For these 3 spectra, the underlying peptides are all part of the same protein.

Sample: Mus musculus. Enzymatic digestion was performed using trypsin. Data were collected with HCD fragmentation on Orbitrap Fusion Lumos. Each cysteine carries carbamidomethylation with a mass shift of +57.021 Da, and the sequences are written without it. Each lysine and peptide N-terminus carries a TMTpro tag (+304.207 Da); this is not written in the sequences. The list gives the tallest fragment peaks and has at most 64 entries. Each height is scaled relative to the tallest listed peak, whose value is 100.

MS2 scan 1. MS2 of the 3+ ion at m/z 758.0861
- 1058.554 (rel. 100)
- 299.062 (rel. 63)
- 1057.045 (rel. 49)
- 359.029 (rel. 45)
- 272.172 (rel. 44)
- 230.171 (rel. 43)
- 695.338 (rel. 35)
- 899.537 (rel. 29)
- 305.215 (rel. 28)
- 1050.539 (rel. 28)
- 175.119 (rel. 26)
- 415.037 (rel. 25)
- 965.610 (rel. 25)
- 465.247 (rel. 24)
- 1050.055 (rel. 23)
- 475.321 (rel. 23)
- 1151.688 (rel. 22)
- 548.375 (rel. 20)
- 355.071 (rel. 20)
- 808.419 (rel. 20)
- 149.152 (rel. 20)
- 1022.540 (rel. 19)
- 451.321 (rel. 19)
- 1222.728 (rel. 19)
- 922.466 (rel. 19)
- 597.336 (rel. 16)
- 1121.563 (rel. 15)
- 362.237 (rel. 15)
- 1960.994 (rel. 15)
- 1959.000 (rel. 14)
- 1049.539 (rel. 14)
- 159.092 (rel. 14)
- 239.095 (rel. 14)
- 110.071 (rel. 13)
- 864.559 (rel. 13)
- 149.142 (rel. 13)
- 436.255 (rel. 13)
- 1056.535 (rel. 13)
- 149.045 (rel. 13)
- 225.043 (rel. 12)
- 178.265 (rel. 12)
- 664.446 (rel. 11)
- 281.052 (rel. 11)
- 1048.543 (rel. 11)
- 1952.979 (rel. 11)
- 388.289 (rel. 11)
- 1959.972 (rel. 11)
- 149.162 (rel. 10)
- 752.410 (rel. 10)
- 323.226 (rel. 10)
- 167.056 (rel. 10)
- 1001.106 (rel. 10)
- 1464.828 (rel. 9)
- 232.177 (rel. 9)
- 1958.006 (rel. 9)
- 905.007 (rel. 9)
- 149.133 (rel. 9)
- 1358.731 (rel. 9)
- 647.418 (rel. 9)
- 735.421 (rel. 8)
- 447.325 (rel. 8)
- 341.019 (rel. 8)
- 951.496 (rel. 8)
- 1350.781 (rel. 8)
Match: CTELNQAWTSLGKR - 0.99
Fragment annotation:
- 1058.554 (rel. 100) = unknown
- 299.062 (rel. 63) = unknown
- 1057.045 (rel. 49) = unknown
- 359.029 (rel. 45) = unknown
- 272.172 (rel. 44) = unknown
- 230.171 (rel. 43) = unknown
- 695.338 (rel. 35) = b3
- 899.537 (rel. 29) = unknown
- 305.215 (rel. 28) = cleaved tag
- 1050.539 (rel. 28) = unknown
- 175.119 (rel. 26) = y1
- 415.037 (rel. 25) = unknown
- 965.610 (rel. 25) = y6
- 465.247 (rel. 24) = b1
- 1050.055 (rel. 23) = unknown
- 475.321 (rel. 23) = unknown
- 1151.688 (rel. 22) = y7
- 548.375 (rel. 20) = unknown
- 355.071 (rel. 20) = unknown
- 808.419 (rel. 20) = b4
- 149.152 (rel. 20) = unknown
- 1022.540 (rel. 19) = unknown
- 451.321 (rel. 19) = unknown
- 1222.728 (rel. 19) = y8
- 922.466 (rel. 19) = b5
- 597.336 (rel. 16) = unknown
- 1121.563 (rel. 15) = b7
- 362.237 (rel. 15) = unknown
- 1960.994 (rel. 15) = unknown
- 1959.000 (rel. 14) = unknown
- 1049.539 (rel. 14) = unknown
- 159.092 (rel. 14) = immonium W
- 239.095 (rel. 14) = unknown
- 110.071 (rel. 13) = unknown
- 864.559 (rel. 13) = y5
- 149.142 (rel. 13) = unknown
- 436.255 (rel. 13) = unknown
- 1056.535 (rel. 13) = unknown
- 149.045 (rel. 13) = unknown
- 225.043 (rel. 12) = unknown
- 178.265 (rel. 12) = unknown
- 664.446 (rel. 11) = y3
- 281.052 (rel. 11) = unknown
- 1048.543 (rel. 11) = unknown
- 1952.979 (rel. 11) = unknown
- 388.289 (rel. 11) = unknown
- 1959.972 (rel. 11) = unknown
- 149.162 (rel. 10) = unknown
- 752.410 (rel. 10) = precursor-NH3+++
- 323.226 (rel. 10) = unknown
- 167.056 (rel. 10) = unknown
- 1001.106 (rel. 10) = unknown
- 1464.828 (rel. 9) = y10
- 232.177 (rel. 9) = unknown
- 1958.006 (rel. 9) = unknown
- 905.007 (rel. 9) = unknown
- 149.133 (rel. 9) = unknown
- 1358.731 (rel. 9) = unknown
- 647.418 (rel. 9) = y3-NH3
- 735.421 (rel. 8) = unknown
- 447.325 (rel. 8) = unknown
- 341.019 (rel. 8) = unknown
- 951.496 (rel. 8) = unknown
- 1350.781 (rel. 8) = y9

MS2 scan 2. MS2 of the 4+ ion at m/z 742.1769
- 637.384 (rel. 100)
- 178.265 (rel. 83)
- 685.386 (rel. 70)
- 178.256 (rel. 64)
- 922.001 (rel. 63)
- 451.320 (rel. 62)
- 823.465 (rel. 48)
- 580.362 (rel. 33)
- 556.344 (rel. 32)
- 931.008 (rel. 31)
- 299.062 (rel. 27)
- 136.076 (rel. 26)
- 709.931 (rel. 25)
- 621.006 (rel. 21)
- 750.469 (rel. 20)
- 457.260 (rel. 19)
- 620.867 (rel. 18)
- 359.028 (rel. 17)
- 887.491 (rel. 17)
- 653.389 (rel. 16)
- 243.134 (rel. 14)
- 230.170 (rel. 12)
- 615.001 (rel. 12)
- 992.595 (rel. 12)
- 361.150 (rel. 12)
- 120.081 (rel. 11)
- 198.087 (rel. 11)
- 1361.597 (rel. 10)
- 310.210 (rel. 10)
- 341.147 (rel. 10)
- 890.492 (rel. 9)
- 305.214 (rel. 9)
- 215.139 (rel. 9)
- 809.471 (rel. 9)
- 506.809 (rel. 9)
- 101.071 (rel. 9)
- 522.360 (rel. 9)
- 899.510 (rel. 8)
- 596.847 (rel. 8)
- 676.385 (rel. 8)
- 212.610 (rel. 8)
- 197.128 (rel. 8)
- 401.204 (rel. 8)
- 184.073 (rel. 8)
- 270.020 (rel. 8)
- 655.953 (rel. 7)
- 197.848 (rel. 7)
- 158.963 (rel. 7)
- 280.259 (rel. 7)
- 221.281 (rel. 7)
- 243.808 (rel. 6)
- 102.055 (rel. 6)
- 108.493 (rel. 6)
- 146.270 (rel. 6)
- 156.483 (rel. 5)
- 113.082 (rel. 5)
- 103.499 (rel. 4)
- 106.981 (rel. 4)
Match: M(+15.99)KQVEELYQSLLELGEK - 0.99
Fragment annotation:
- 637.384 (rel. 100) = y3
- 178.265 (rel. 83) = unknown
- 685.386 (rel. 70) = b6++
- 178.256 (rel. 64) = unknown
- 922.001 (rel. 63) = b10-H2O++
- 451.320 (rel. 62) = y1
- 823.465 (rel. 48) = b8++
- 580.362 (rel. 33) = y2
- 556.344 (rel. 32) = b4++
- 931.008 (rel. 31) = b10++
- 299.062 (rel. 27) = unknown
- 136.076 (rel. 26) = immonium Y
- 709.931 (rel. 25) = unknown
- 621.006 (rel. 21) = unknown
- 750.469 (rel. 20) = y4
- 457.260 (rel. 19) = unknown
- 620.867 (rel. 18) = b5++
- 359.028 (rel. 17) = unknown
- 887.491 (rel. 17) = b9++
- 653.389 (rel. 16) = unknown
- 243.134 (rel. 14) = internal EL
- 230.170 (rel. 12) = unknown
- 615.001 (rel. 12) = unknown
- 992.595 (rel. 12) = y6
- 361.150 (rel. 12) = unknown
- 120.081 (rel. 11) = unknown
- 198.087 (rel. 11) = unknown
- 1361.597 (rel. 10) = unknown
- 310.210 (rel. 10) = unknown
- 341.147 (rel. 10) = unknown
- 890.492 (rel. 9) = unknown
- 305.214 (rel. 9) = cleaved tag
- 215.139 (rel. 9) = internal EL-CO
- 809.471 (rel. 9) = unknown
- 506.809 (rel. 9) = b3++
- 101.071 (rel. 9) = immonium Q
- 522.360 (rel. 9) = unknown
- 899.510 (rel. 8) = unknown
- 596.847 (rel. 8) = unknown
- 676.385 (rel. 8) = b6-H2O++
- 212.610 (rel. 8) = unknown
- 197.128 (rel. 8) = unknown
- 401.204 (rel. 8) = unknown
- 184.073 (rel. 8) = unknown
- 270.020 (rel. 8) = unknown
- 655.953 (rel. 7) = unknown
- 197.848 (rel. 7) = unknown
- 158.963 (rel. 7) = unknown
- 280.259 (rel. 7) = unknown
- 221.281 (rel. 7) = unknown
- 243.808 (rel. 6) = unknown
- 102.055 (rel. 6) = immonium E
- 108.493 (rel. 6) = unknown
- 146.270 (rel. 6) = unknown
- 156.483 (rel. 5) = unknown
- 113.082 (rel. 5) = unknown
- 103.499 (rel. 4) = unknown
- 106.981 (rel. 4) = unknown

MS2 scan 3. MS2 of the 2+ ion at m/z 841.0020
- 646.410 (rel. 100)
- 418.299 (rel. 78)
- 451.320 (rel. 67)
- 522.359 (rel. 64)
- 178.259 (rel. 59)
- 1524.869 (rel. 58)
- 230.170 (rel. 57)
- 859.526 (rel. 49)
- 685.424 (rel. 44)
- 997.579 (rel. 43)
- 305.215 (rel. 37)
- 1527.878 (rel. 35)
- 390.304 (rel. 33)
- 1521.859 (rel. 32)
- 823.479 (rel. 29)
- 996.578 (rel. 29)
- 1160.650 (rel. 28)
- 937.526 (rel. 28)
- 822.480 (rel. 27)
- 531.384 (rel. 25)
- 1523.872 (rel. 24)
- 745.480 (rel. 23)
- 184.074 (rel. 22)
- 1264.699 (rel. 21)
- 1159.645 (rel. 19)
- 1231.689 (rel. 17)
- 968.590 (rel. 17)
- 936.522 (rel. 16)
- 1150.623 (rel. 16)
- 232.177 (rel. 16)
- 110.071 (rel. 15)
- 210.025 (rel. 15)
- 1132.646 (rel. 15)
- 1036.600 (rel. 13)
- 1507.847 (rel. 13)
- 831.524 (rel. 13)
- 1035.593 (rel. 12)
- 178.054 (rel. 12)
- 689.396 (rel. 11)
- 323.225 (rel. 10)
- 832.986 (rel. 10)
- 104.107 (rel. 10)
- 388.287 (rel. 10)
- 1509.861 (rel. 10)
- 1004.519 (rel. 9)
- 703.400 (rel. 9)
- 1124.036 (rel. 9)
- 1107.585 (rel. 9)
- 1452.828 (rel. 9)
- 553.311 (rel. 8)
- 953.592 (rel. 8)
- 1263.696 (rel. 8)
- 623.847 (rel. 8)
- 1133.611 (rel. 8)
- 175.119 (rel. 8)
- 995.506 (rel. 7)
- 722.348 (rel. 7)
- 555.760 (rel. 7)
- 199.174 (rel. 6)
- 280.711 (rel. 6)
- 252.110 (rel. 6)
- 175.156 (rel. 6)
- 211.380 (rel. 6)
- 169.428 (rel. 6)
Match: LIDVNHYAK - 0.99
Fragment annotation:
- 646.410 (rel. 100) = b3
- 418.299 (rel. 78) = b1
- 451.320 (rel. 67) = y1
- 522.359 (rel. 64) = y2
- 178.259 (rel. 59) = unknown
- 1524.869 (rel. 58) = unknown
- 230.170 (rel. 57) = unknown
- 859.526 (rel. 49) = b5
- 685.424 (rel. 44) = y3
- 997.579 (rel. 43) = unknown
- 305.215 (rel. 37) = cleaved tag
- 1527.878 (rel. 35) = unknown
- 390.304 (rel. 33) = a1
- 1521.859 (rel. 32) = unknown
- 823.479 (rel. 29) = unknown
- 996.578 (rel. 29) = b6
- 1160.650 (rel. 28) = unknown
- 937.526 (rel. 28) = unknown
- 822.480 (rel. 27) = y4
- 531.384 (rel. 25) = b2
- 1523.872 (rel. 24) = unknown
- 745.480 (rel. 23) = b4
- 184.074 (rel. 22) = unknown
- 1264.699 (rel. 21) = unknown
- 1159.645 (rel. 19) = b7
- 1231.689 (rel. 17) = unknown
- 968.590 (rel. 17) = a6
- 936.522 (rel. 16) = y5
- 1150.623 (rel. 16) = y7
- 232.177 (rel. 16) = unknown
- 110.071 (rel. 15) = immonium H
- 210.025 (rel. 15) = unknown
- 1132.646 (rel. 15) = unknown
- 1036.600 (rel. 13) = y6 isotope
- 1507.847 (rel. 13) = unknown
- 831.524 (rel. 13) = a5
- 1035.593 (rel. 12) = y6
- 178.054 (rel. 12) = unknown
- 689.396 (rel. 11) = unknown
- 323.225 (rel. 10) = unknown
- 832.986 (rel. 10) = unknown
- 104.107 (rel. 10) = unknown
- 388.287 (rel. 10) = unknown
- 1509.861 (rel. 10) = unknown
- 1004.519 (rel. 9) = unknown
- 703.400 (rel. 9) = unknown
- 1124.036 (rel. 9) = unknown
- 1107.585 (rel. 9) = unknown
- 1452.828 (rel. 9) = unknown
- 553.311 (rel. 8) = unknown
- 953.592 (rel. 8) = unknown
- 1263.696 (rel. 8) = y8
- 623.847 (rel. 8) = y8-NH3++
- 1133.611 (rel. 8) = unknown
- 175.119 (rel. 8) = unknown
- 995.506 (rel. 7) = unknown
- 722.348 (rel. 7) = unknown
- 555.760 (rel. 7) = unknown
- 199.174 (rel. 6) = unknown
- 280.711 (rel. 6) = unknown
- 252.110 (rel. 6) = internal NH
- 175.156 (rel. 6) = unknown
- 211.380 (rel. 6) = unknown
- 169.428 (rel. 6) = unknown

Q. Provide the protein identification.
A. Spectrin alpha chain, non-erythrocytic 1 (Sptan1, P16546).